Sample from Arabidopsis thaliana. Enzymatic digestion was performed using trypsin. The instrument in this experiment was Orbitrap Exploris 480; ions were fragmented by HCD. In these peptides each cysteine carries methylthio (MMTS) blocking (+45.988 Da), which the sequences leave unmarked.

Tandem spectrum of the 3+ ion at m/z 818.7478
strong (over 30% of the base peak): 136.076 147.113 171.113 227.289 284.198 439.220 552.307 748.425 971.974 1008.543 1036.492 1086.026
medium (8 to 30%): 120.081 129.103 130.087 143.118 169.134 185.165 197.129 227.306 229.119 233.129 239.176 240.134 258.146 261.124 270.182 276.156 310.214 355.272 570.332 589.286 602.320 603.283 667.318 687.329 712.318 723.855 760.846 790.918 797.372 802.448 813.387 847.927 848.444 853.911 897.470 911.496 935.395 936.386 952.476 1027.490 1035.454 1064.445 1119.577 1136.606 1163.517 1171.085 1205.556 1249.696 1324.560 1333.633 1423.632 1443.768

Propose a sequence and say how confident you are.
LGLVECVNHGHLQPYPVLYEK - 99%

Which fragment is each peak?
129.103 y(1)-H2O | 130.087 y(1)-NH3 | 136.076 Imm-Y | 143.118 a(2) | 147.113 y(1) | 169.134 int(PV-CO) | 171.113 b(2) | 197.129 int(PV) | 229.119 int(VE) | 233.129 int(PY-CO) | 258.146 y(2)-H2O | 261.124 int(PY) | 270.182 int(GLV) | 276.156 y(2) | 284.198 b(3) | 310.214 int(PVL) | 439.220 y(3) | 552.307 y(4) | 570.332 int(PYPVL) | 602.320 int(PVLYE) | 603.283 b(11)++ | 723.855 b(13)++ | 748.425 y(6) | 790.918 y(13)++ | 853.911 b(15)++ | 897.470 y(15)++ | 911.496 y(7) | 971.974 y(16)++ | 1008.543 y(8) | 1027.490 y(17)-H2O++ | 1036.492 y(17)++ | 1086.026 y(18)++ | 1119.577 y(9)-NH3 | 1136.606 y(9) | 1171.085 y(20)++ | 1205.556 b(11) | 1249.696 y(10) | 1443.768 y(12)